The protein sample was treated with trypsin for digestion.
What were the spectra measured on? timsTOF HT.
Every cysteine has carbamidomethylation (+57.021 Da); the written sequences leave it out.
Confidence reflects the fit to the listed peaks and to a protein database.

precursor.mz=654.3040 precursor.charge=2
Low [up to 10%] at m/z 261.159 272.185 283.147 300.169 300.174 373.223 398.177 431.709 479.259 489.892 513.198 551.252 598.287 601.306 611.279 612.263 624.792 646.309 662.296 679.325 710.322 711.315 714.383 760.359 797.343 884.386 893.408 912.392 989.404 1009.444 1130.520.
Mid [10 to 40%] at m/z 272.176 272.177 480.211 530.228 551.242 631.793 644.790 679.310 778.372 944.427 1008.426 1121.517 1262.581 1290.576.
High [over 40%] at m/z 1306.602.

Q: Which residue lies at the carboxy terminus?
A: K = lysine.

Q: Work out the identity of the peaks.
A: 480.21: y4 | 551.25: y5 | 679.31: y6 | 778.37: y7 | 893.41: y8 | 1008.43: y9 | 1121.52: y10 | 300.17: b2 | 530.23: b4 | 714.38: y7-CH4SO | 760.36: y7-H2O | 611.28: b5-H2O | 272.18: a2

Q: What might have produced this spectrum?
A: WLDDVQAAM[+15.9949]DK
ID confidence: 99%
Alternative assignments: none found

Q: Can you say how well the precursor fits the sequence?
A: Taking 654.3005 as the calculated m/z, the error equals +5.4 ppm.

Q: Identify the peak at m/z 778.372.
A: That peak, m/z 778.372, is y7: the last 7 residues (VQAAMDK), charge 1+.

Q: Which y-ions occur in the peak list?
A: y4, y5, y6, y7, y8, y9 and y10.

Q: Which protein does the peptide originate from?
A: Endolysin (A0A6M4B769, Pseudomonas phage), residues 22 to 32.